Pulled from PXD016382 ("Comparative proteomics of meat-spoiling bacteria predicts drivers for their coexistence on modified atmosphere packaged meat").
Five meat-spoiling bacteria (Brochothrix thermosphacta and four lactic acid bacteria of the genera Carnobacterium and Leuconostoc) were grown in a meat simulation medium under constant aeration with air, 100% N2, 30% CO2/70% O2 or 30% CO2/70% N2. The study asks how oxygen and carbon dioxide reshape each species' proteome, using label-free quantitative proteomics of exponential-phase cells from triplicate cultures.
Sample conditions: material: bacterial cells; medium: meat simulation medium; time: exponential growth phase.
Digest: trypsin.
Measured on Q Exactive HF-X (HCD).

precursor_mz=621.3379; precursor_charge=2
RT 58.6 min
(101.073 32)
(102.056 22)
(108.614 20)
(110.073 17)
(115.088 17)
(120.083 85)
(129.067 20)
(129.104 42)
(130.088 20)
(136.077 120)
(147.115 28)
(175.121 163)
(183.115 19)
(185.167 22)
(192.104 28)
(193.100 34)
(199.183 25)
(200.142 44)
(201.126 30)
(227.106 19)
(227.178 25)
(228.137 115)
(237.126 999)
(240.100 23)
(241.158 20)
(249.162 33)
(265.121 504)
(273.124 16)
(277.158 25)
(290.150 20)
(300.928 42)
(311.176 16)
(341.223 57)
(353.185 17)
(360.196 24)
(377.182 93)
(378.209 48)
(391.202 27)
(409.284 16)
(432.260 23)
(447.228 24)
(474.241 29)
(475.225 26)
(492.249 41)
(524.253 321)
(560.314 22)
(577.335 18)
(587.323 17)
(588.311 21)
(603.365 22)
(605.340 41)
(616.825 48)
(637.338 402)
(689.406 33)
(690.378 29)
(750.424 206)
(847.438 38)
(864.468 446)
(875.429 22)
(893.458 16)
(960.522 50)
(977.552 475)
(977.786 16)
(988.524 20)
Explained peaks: 120.08 = imm F, 136.08 = imm Y, 175.12 = y1, 199.18 = int LL-CO, 200.14 = int LN-CO, 227.18 = int LL, 228.14 = int LN, 237.13 = a2, 249.16 = int YL-CO, 265.12 = b2, 273.12 = y2-NH3, 277.16 = int YL, 290.15 = y2, 341.22 = int LNL, 360.20 = b3-H2O, 377.18 = y3, 378.21 = b3, 391.20 = int YLN, 474.24 = b4-H2O, 475.23 = b4-NH3, 492.25 = b4, 524.25 = y4, 587.32 = b5-H2O, 588.31 = b5-NH3, 605.34 = b5, 637.34 = y5, 750.42 = y6, 847.44 = y7-NH3, 864.47 = y7, 960.52 = y8-NH3, 977.55 = y8
Likeliest peptide: TYLNLLFSDR [99%]
Chemical formula: C57H88N14O17; Monoisotopic mass: 1240.6452 Da; Intensity explained: 85%; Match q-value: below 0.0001; Precursor neutral mass: 1240.661 Da